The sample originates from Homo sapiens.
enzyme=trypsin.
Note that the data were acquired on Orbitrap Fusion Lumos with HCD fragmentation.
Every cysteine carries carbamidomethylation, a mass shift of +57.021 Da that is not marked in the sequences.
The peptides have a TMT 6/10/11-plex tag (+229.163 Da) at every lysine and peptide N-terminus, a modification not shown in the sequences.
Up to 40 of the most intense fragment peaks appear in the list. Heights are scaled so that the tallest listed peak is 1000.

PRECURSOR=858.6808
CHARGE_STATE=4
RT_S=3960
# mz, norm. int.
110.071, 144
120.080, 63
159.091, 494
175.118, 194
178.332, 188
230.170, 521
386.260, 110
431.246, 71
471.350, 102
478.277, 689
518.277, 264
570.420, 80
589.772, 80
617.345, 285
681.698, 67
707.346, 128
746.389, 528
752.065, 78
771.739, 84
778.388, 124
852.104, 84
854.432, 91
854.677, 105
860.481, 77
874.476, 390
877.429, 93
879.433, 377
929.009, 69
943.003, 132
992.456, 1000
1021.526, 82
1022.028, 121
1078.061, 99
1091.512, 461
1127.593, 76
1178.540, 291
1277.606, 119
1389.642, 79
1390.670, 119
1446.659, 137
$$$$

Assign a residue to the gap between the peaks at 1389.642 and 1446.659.
The match is glycine (G): gap 57.017, residue mass 57.021.

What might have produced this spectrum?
{"SNSVEMDWVLKHTGPNSPDTANDGFVR": 0.99}

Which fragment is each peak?
175.118 is y1+ | 478.277 is y4+ | 707.346 is y6+ | 778.388 is y7+ | 879.433 is y8+ | 1091.512 is y10+ | 589.772 is y11++ | 1389.642 is y13+ | 1446.659 is y14+ | 1021.526 is y17++ | 1078.061 is y18++ | 431.246 is b2+ | 518.277 is b3+ | 617.345 is b4+ | 746.389 is b5+ | 877.429 is b6+ | 992.456 is b7+ | 1178.540 is b8+ | 1277.606 is b9+ | 874.476 is b11++ | 943.003 is b12++ | 681.698 is b14+++ | 1127.593 is b16++ | 752.065 is b16+++ | 854.432 is prec-NH3++++ | 471.350 is int. LK | 570.420 is int. VLK | 110.071 is immonium H | 120.080 is immonium F | 159.091 is immonium W | 230.170 is whole tag | 854.677 is prec-NH3++++ 13C | 1022.028 is y17++ 13C